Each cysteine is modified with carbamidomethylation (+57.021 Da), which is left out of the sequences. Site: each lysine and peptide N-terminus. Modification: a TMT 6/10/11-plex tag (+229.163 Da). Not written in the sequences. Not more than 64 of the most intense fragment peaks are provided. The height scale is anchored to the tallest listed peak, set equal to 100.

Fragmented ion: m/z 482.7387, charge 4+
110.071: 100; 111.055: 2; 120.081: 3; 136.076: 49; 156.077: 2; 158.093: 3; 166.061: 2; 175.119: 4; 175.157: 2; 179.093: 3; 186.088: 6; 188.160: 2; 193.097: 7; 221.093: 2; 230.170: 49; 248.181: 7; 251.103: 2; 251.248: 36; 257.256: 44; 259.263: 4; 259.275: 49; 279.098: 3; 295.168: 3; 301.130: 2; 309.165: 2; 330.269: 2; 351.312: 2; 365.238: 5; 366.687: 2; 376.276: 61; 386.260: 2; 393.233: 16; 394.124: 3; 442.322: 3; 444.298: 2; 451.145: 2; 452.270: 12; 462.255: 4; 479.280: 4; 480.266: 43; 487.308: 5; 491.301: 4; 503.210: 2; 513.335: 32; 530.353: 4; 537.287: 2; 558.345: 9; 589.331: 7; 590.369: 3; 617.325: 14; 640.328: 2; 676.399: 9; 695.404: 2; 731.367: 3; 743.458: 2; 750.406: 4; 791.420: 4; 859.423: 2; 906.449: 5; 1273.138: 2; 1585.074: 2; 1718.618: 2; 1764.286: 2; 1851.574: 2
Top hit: YSHNAGYDDYHK, 99%
Modified residues: only the fixed ones | Calculated mass: 1926.9266 Da | Error: -0.5 ppm | Share of listed intensity explained: 66% | Backbone bonds with an ion: 10 of 11 | Order not shown by the fragments: A5-G6
Annotated peaks: 110.071 = imm. H | 376.276 = y1 | 136.076 = imm. Y | 230.170 = tag ion | 480.266 = b2 | 513.335 = y2 | 393.233 = b1 | 617.325 = b3 | 452.270 = a2 | 676.399 = y3 | 193.097 = internal-GY-CO | 589.331 = a3 | 186.088 = internal-NA | 906.449 = y5 | 365.238 = a1 | 462.255 = b2-H2O | 791.420 = y4 | 279.098 = internal-YD | 394.124 = internal-YDD | 731.367 = b4 | 158.093 = internal-NA-CO | 221.093 = internal-GY | 451.145 = internal-GYDD | 301.130 = internal-YH | 309.165 = b3²⁺ | 251.103 = internal-YD-CO | 859.423 = b6

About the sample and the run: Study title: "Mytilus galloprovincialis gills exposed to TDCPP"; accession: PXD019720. Sample organism: Mytilus galloprovincialis. Sample details: run type: fraction series; material: gills; mixed conditions: control, solvent control (acetone) and TDCPP 10 µg/L at 7 and 28 days; extract: high pH reversed-phase peptide fraction; fraction: fraction 7. Protease used: trypsin. Recorded on LTQ Orbitrap Elite.